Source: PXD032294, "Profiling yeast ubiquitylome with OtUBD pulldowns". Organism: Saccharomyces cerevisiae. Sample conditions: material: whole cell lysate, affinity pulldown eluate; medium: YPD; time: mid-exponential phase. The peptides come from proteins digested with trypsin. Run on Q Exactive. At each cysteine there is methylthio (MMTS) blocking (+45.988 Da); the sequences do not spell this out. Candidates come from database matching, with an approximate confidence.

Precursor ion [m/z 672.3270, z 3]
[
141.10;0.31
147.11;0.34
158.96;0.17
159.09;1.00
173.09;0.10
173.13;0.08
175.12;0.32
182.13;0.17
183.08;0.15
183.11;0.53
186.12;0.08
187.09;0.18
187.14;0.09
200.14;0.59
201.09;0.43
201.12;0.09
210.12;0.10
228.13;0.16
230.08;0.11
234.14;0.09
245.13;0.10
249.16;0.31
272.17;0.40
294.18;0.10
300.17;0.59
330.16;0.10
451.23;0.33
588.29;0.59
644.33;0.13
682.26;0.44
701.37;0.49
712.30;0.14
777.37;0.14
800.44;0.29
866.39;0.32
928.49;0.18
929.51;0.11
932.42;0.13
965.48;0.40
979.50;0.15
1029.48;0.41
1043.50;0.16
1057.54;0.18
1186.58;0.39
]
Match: QVWSDNVEEQVLHFER
ID confidence: 0.99
PTMs: none
Chemical formula: C89H131N25O29
Share of listed intensity explained: 42%
Cleavages seen: 9 of 15
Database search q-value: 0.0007
Organism: Saccharomyces cerevisiae
Order not fixed by the main ion series: Q1-V2, W3-V7, F14-E15
Annotated peaks: 175.12: y1 +R | 451.23: y3 +FE | 588.29: y4 +H | 701.37: y5 +L | 800.44: y6 +V | 928.49: y7 +Q | 1057.54: y8 +E | 1186.58: y9 +E | 228.13: b2 +QV | 210.12: b2-H2O | 712.30: b6-H2O | 200.14: a2 | 230.08: internal DN | 159.09: imm. W